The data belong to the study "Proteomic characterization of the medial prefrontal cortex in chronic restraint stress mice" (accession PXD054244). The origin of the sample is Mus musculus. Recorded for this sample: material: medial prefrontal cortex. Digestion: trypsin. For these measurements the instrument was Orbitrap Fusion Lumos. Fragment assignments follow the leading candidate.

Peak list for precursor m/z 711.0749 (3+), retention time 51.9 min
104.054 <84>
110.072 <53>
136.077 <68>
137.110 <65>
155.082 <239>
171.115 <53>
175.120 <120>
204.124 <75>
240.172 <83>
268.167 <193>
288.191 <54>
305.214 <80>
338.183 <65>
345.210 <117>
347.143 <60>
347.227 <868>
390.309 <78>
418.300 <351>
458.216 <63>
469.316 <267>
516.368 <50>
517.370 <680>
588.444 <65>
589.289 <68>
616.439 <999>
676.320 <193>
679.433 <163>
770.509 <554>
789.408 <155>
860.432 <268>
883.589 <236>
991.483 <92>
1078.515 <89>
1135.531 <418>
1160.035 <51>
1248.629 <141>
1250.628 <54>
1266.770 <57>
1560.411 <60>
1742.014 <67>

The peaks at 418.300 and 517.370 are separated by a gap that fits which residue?
A difference of 99.070 is observed; it matches valine (V), residue mass 99.068.

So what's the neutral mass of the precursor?
The m/z less the proton mass (1.00728), all multiplied by 3, is 2130.203 Da.

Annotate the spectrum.
175.120: y1
338.183: y2
589.289: y4
676.320: y5
789.408: y6
860.432: y7
991.483: y8
1078.515: y9
1135.531: y10
1248.629: y11
418.300: b1
517.370: b2
616.439: b3
770.509: b5
883.589: b6
458.216: y3-NH3
390.309: a1
588.444: a3
155.082: internal PG
171.115: internal GL
268.167: internal PGL
347.143: internal GSMA
104.054: immonium M
110.072: immonium H
136.077: immonium Y
305.214: cleaved tag

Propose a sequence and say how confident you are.
[TMTpro]-LVVPGLLGSMALSNHYR
Match confidence: 0.99
Alternatives: none close